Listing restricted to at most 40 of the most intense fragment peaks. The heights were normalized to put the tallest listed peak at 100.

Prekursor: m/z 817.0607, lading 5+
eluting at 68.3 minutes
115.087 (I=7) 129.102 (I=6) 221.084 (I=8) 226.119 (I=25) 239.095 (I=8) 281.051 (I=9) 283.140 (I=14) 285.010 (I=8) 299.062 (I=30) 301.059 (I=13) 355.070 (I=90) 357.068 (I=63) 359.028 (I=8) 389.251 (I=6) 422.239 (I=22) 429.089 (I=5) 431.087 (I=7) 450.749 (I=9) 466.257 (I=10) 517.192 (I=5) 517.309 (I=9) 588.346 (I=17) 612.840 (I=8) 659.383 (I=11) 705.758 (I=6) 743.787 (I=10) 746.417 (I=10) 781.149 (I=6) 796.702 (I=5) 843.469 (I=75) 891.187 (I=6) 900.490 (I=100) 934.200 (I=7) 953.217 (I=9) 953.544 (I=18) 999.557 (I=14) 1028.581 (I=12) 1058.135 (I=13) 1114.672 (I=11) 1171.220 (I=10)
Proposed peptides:
* AFKHPSIRNPVSLVVTRLVILGSGEEGPQVGPSAAQTLR (90%)
Mods: none | Precursor error: +1.8 ppm | Cleavages seen: 14 of 38 | Protein: A disintegrin and metalloproteinase with thrombospondin motifs 4 (ADAMTS4, O75173) | Residues: 252-290 | Taxon: Homo sapiens | Observed mass: 4080.267 Da
Annotation: y3 = 389.251 | y4 = 517.309 | y5 = 588.346 | y6 = 659.383 | y7 = 746.417 | y8 = 843.469 | y8++ = 422.239 | y9 = 900.490 | y9++ = 450.749 | y10 = 999.557 | y12++ = 612.840 | b19++ = 1058.135 | b19+++ = 705.758 | b20++ = 1114.672 | b21++ = 1171.220 | b21+++ = 781.149 | b25+++ = 891.187 | b26+++ = 934.200 | b4-H2O = 466.257 | internal PQ = 226.119 | internal GPQ = 283.140

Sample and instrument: Sample origin: Homo sapiens. Protease used: trypsin. Fragmentation was done with HCD.